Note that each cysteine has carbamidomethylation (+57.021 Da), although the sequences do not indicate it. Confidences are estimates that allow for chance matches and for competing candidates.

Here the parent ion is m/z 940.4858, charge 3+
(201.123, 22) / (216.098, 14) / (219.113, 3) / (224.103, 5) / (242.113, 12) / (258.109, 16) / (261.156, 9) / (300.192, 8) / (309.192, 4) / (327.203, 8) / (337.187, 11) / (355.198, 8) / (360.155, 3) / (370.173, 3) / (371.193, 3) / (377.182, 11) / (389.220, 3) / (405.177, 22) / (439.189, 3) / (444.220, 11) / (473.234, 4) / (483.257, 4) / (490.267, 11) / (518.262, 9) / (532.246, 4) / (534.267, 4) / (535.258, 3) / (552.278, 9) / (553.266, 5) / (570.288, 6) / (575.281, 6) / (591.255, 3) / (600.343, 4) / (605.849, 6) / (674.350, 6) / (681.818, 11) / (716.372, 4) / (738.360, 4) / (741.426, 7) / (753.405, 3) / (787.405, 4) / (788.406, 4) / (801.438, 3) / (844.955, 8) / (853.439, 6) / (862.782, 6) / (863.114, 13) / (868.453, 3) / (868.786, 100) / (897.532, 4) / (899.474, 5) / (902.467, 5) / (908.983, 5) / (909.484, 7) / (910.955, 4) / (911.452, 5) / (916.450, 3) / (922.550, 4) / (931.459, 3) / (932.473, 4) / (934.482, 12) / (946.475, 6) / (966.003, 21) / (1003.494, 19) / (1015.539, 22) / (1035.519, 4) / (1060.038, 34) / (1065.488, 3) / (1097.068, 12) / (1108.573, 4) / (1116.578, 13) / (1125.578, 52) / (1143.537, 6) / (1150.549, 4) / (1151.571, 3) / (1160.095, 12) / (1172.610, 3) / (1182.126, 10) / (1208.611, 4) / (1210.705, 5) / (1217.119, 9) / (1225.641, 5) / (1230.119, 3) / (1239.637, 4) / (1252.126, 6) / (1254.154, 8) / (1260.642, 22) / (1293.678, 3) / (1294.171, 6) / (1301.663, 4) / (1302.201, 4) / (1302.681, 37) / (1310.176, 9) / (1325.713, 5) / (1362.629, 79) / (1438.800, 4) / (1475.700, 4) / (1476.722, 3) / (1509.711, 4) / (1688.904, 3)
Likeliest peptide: unknown
Measured neutral mass: 2818.436 Da

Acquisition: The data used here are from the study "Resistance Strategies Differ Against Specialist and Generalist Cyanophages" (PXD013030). Recorded for this sample: organism: Synechococcus; treatment: cyanophage infection. Enzyme: trypsin. The instrument was Q Exactive, and the fragmentation method was HCD.